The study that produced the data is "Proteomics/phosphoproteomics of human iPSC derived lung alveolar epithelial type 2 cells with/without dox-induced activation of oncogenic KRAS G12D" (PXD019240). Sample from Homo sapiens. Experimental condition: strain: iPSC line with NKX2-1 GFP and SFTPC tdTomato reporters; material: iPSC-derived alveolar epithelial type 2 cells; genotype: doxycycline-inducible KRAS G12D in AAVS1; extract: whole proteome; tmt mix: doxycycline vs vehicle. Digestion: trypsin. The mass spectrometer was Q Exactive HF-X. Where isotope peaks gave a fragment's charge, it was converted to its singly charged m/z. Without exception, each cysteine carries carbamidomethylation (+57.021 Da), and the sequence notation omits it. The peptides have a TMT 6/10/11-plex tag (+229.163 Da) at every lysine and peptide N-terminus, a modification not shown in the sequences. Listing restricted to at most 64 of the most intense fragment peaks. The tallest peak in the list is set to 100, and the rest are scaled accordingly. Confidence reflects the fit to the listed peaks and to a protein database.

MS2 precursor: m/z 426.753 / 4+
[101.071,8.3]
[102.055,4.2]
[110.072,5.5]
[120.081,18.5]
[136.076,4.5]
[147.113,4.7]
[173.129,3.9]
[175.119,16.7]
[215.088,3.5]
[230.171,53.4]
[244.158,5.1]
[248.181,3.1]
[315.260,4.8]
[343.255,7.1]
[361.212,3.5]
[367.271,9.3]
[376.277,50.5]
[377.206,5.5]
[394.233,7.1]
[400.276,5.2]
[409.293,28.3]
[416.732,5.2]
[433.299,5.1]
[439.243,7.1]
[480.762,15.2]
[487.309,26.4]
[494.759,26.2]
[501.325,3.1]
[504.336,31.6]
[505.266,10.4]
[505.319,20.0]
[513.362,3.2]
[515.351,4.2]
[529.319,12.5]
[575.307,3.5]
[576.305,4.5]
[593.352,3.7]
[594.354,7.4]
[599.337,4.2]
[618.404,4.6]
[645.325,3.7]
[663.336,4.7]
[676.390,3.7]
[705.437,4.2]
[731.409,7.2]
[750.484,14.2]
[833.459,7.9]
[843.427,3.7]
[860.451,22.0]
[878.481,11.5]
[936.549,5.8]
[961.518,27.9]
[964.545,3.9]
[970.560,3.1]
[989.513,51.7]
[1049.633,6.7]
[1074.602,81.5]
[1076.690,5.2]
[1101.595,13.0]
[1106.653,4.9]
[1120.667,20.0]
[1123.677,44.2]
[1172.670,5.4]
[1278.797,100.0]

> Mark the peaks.
ion	m/z
y1 +K	376.277
y2 +Q	504.336
b1 +M	361.212
b3 +VD	575.307
b4 +R	731.409
b5 +E	860.451
b6++ +Q	494.759
b7 +L	1101.595
y2-NH3	487.309
y2-NH3++	244.158
b5-NH3	843.427
Imm-Q	101.071
Imm-E	102.055
intact tag	230.171

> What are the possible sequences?
MVDREQLVQK [99%]

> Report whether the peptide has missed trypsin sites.
The number of missed sites is 1: after R4.